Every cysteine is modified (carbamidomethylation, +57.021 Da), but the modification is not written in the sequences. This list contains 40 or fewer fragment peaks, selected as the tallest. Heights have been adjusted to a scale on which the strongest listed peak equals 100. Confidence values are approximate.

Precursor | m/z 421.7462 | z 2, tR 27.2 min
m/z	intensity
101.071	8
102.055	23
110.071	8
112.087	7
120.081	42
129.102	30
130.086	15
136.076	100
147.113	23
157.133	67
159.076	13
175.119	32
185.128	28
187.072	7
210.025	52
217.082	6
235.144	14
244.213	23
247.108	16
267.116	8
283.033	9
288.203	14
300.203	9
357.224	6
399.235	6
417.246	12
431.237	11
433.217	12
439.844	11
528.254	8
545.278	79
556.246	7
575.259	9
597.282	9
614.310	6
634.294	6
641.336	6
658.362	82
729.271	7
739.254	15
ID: ALINQQR [very high, 99%]
Formula: C35H63N13O11; Calculated monoisotopic mass: 841.4770 Da; Error: +1.0 ppm; Intensity explained: 39%; From protein: Serine/threonine-protein kinase TOR (EHI_169320, C4M249)
Annotation:
Q immonium: 101.071
R-NH3 immonium: 112.087
a2: 157.133
y1: 175.119
b2: 185.128
y3: 431.237
y4-NH3: 528.254
y4: 545.278
y5-NH3: 641.336
y5: 658.362

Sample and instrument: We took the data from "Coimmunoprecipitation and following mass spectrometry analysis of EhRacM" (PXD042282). Organism of origin: Entamoeba histolytica HM-1:IMSS. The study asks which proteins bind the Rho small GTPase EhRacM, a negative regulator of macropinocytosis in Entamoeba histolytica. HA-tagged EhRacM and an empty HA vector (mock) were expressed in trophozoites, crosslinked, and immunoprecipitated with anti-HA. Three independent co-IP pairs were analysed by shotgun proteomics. Sample conditions: strain: HM-1:IMSS; material: trophozoites; genotype: HA-EhRacM overexpression; treatment: DSP crosslinking; medium: BIS medium; extract: anti-HA co-immunoprecipitation eluate. For digestion, trypsin was used. MS instrument: Orbitrap Fusion Lumos.